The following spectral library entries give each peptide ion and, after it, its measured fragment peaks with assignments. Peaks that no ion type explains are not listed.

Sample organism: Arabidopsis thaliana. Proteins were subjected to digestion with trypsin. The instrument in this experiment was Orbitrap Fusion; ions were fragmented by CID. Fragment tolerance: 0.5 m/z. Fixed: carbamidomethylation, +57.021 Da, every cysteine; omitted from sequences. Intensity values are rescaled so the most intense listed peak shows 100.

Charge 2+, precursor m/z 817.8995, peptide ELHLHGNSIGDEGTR
380.30;37 = b3
462.23;35 = y4
801.27;50 = b7
809.38;100 = precursor-H2O^2+
1005.45;24 = y10
1142.70;17 = y11
Estimated confidence: confident, 99%

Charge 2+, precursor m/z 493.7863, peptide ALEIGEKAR
185.01;20 = b2
246.16;25 = y2
314.11;22 = b3
337.18;18 = y6^2+
401.78;66 = y7^2+
458.62;24 = y8^2+
484.22;43 = b5
484.69;100 = precursor-H2O^2+
503.21;18 = y4
560.37;74 = y5
613.31;54 = b6
673.31;53 = y6
802.31;24 = y7
Estimated confidence: confident, 99%

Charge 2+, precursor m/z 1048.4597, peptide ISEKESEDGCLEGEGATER
533.34;22 = y5
674.29;18 = b6
883.84;100 = y16^2+
918.49;47 = b8
919.36;21 = b8 isotope
1039.61;21 = precursor-H2O^2+
1178.48;68 = y11
1563.84;29 = b14
1638.68;25 = y15
1922.07;24 = b18
Estimated confidence: confident, 99%